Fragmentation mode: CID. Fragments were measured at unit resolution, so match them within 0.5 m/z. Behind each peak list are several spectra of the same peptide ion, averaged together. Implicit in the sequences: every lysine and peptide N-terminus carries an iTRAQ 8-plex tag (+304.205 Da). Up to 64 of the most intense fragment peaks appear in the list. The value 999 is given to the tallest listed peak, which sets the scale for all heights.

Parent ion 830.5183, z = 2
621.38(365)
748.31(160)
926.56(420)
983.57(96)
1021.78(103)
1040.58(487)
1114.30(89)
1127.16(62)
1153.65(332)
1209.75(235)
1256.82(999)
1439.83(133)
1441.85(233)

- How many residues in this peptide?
  Residue count: 9.

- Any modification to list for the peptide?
  Nope.

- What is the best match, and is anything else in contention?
  VFFDILIGK, probability 98%

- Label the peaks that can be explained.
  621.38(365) [y3]
748.31(160) [?]
926.56(420) [b5]
983.57(96) [?]
1021.78(103) [b6-H2O]
1040.58(487) [?]
1114.30(89) [?]
1127.16(62) [?]
1153.65(332) [?]
1209.75(235) [b8]
1256.82(999) [y8]
1439.83(133) [?]
1441.85(233) [?]

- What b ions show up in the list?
  b5 and b8.